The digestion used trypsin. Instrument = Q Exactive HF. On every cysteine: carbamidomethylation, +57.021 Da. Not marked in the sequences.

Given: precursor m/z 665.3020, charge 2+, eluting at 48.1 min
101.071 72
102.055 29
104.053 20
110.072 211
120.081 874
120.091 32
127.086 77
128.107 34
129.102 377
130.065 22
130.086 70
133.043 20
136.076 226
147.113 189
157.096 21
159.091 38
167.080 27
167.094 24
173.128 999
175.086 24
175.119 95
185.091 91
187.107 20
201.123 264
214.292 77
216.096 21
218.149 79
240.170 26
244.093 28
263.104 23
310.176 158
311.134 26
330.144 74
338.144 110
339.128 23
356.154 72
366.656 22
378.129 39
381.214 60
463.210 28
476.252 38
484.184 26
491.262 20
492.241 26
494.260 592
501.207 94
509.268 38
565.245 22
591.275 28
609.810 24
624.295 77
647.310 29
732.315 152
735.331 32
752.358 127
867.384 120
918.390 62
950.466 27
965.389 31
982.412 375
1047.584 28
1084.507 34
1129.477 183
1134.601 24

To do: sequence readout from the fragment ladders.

Precursor (2+) at m/z 665.3020: neutral mass 1328.589 Da.

Series: y; read from: C-terminus; start: water plus a proton (19.018):
y1 147.113: +128.095 = K
y2 218.149: +71.036 = A
y3 381.214: +163.065 = Y
y4 509.268: +128.054 = Q
y5 624.295: +115.027 = D
y6 752.358: +128.063 = Q
y7 867.384: +115.026 = D
y8 982.412: +115.028 = a mass that would fit D
y9 1129.477: +147.065 = F
Delta (MH+ - last y): 200.12 = maybe L/I + S, or T + V; order not shown

The b-ion series, read from the N-terminus, with a start of 1.007 (one proton):
b2 201.123: +200.116 = maybe L/I + S, or T + V; order not shown
b4 463.210: +262.087 = maybe D + F, or M + M; order not shown

Combined: <gap 200.116>F<gap 115.028>DQDQYAK. These steps give only the mass of each gap.

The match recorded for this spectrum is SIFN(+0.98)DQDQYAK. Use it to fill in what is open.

SI accounts for the 200.116 gap (calc. 200.116).
N(+0.98) accounts for the 115.028 gap (calc. 115.027).
The peptide's calculated mass is 1328.588 Da.

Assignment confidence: secure
Annotation:
y1 147.113
y2 218.149
y3 381.214
y4 509.268
y5 624.295
y6 752.358
y7 867.384
y8 982.412
y9 1129.477
y9^2+ 565.245
b2 201.123
b4 463.210
y1-18 129.102
y1-17 130.086
y4-18 491.262
y4-17 492.241
y6-17 735.331
y8-17 965.389
a2 173.128
internal-DQ-28 216.096
internal-DQ 244.093
internal-FN(+0.98) 263.104
internal-FN(+0.98)D 378.129
immonium Q 101.071
immonium F 120.081
immonium Y 136.076